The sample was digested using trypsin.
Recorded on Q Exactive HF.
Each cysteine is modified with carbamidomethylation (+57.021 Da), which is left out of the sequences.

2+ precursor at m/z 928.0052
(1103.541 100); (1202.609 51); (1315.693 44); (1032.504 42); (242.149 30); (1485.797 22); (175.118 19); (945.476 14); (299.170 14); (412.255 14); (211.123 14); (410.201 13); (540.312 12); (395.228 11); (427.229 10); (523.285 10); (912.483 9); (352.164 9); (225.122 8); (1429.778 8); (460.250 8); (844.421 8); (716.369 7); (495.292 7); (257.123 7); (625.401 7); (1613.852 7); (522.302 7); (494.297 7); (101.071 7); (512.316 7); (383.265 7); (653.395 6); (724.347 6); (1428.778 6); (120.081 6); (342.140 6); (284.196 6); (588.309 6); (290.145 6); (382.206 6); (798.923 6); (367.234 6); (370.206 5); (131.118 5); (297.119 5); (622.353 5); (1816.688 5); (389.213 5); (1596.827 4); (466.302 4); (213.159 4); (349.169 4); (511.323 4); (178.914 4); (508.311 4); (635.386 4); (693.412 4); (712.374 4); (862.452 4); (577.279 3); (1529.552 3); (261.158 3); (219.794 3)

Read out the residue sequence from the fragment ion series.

Precursor m/z 928.0052 at 2+ works out to 1853.996 Da neutral mass.

y ladder, read from the C-terminal end, beginning with water plus a proton (19.018):
y1 175.118: +156.100 = R
y2 290.145: +115.027 = D
y3 389.213: +99.068 = V
y4 460.250: +71.037 = A
y5 588.309: +128.059 = Q
y6 716.369: +128.060 = Q
y7 844.421: +128.052 = Q
y8 945.476: +101.055 = T
y9 1032.504: +87.028 = S
y10 1103.541: +71.037 = A
y11 1202.609: +99.068 = V
y12 1315.693: +113.084 = L/I
y13 1428.778: +113.085 = L/I
y14 1485.797: +57.019 = G
y15 1613.852: +128.055 = Q
Intact peptide (MH+) less the final y ion: 241.15 = a mass that would fit L/I + Q

Here is the b series, read from the N-terminus and starting from a proton (1.007):
b2 242.149: +241.142 = a mass that would fit L/I + Q
b3 370.206: +128.057 = Q
b4 427.229: +57.023 = G
b5 540.312: +113.083 = L/I
b6 653.395: +113.083 = L/I

Together the steps give [gap 241.142]QGLLVASTQQQAVDR, with each open stretch written as its mass. L is written for L/I.

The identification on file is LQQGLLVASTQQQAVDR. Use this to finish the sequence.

The gap of 241.142 is LQ, calculated 241.143.
Calculated mass 1853.996 Da; observed 1853.996 Da.

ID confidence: confident, 99%
Fragment annotation: y1 175.12; y2 290.15; y3 389.21; y4 460.25; y5 588.31; y6 716.37; y7 844.42; y8 945.48; y9 1032.50; y10 1103.54; y11 1202.61; y12 1315.69; y13 1428.78; y14 1485.80; y15 1613.85; b2 242.15; b3 370.21; b4 427.23; b5 540.31; b6 653.40; y15-NH3 1596.83; y15-NH3^2 798.92; y16-H2O^2 862.45; b2-NH3 225.12; b4-NH3 410.20; b5-H2O 522.30; b5-NH3 523.29; b6-H2O 635.39; a5 512.32; a6 625.40; internal-LV 213.16; internal-QQ 257.12; internal-GLL 284.20; internal-QGL 299.17; internal-GLLV 383.27; internal-QGLL 412.26; immonium Q 101.07; y13+i 1429.78